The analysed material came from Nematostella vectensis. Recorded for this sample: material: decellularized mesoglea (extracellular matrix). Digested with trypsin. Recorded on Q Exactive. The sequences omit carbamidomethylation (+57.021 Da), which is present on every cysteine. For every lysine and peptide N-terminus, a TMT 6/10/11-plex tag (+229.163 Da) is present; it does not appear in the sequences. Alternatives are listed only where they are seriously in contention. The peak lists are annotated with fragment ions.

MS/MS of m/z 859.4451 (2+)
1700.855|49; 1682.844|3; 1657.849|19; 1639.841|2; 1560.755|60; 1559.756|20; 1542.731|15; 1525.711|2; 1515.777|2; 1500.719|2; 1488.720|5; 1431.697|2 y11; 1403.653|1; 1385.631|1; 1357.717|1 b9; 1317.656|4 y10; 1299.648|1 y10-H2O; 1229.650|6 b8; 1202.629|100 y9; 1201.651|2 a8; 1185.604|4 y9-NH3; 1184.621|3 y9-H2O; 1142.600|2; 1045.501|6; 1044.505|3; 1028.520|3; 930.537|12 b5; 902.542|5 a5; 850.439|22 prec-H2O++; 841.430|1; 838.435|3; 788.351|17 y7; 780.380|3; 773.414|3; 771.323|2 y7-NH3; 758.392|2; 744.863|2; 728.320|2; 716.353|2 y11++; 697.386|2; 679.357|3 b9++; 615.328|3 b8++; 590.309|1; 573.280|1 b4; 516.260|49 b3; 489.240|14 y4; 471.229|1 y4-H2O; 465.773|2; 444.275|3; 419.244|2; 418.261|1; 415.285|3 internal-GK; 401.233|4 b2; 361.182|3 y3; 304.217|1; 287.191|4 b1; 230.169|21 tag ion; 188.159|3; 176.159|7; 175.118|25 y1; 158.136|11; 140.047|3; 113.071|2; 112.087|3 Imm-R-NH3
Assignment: GNDGKP(ox)GEQGER
Probability: 0.70
Lower-ranked matches: none
Neutral mass: 1716.876 Da